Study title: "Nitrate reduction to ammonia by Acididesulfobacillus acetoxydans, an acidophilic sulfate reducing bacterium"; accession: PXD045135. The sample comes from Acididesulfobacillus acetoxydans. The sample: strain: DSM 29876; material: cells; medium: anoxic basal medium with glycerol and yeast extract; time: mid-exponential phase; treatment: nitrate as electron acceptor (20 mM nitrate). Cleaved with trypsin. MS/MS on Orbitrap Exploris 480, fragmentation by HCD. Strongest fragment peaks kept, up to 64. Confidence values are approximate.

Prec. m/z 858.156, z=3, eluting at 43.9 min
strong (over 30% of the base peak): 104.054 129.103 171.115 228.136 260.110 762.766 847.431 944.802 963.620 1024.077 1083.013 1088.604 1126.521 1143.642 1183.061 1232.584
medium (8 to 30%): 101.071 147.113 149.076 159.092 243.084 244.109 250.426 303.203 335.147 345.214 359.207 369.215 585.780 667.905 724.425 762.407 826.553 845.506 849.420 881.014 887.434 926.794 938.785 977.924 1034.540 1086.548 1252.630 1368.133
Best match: VAVQEGDIANELLASVHPLTIVGVK, probability 90%
Mods: none
Chemical formula: C115H194N30O36
Theoretical neutral mass: 2571.4272 Da
Matched intensity: 22%
Cleavages seen: 7 of 24
From protein: histidine kinase (DEACI_2554, A0A8S0WPF4)
Residues: 156-180
Species: Acididesulfobacillus acetoxydans
Precursor neutral mass: 2571.446 Da
Order not fixed by the main ion series: V1-A2, V3-I8, N10-E11, L12-H17, P18-V22, G23-V24
Matched peaks: 101.071 is Imm-Q | 129.103 is y1-H2O | 147.113 is y1 | 171.115 is b2 | 303.203 is y3 | 826.553 is y8 | 845.506 is y16++ | 881.014 is y17++ | 1126.521 is b11 | 1143.642 is y22-NH3++